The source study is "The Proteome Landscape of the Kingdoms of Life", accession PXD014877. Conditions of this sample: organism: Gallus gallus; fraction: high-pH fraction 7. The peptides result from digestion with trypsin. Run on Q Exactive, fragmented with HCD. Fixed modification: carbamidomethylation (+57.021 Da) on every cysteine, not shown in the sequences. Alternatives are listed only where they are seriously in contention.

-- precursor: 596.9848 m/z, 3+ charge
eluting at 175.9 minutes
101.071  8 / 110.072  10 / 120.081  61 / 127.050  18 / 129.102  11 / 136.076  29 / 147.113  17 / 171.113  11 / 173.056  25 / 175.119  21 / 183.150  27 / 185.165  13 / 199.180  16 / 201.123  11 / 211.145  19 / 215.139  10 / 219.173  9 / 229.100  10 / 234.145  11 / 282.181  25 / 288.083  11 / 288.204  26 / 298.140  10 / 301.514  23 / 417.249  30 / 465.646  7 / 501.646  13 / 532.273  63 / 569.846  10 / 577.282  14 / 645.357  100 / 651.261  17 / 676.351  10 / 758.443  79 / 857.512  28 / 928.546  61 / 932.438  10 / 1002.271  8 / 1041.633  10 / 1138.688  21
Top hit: GDDSLYPIAVLIDELR (secure)
Precursor mass error: +1.1 ppm
Backbone bonds with an ion: 12 of 15
Neutral mass: 1787.933 Da
Cleavage: one end was not made by the enzyme
Order taken from the database: G1-D2, S4-Y6
Fragment assignments: y1 175.119, y2 288.204, y3 417.249, y4 532.273, y5 645.357, y6 758.443, y7 857.512, y8 928.546, y9 1041.633, y10 1138.688, y10++ 569.846, b2 173.056, b3 288.083, b6 651.261, b9 932.438, internal AV 171.113, internal PI-CO 183.150, internal SL 201.123, internal PI 211.145, internal PIA 282.181, Imm-Y 136.076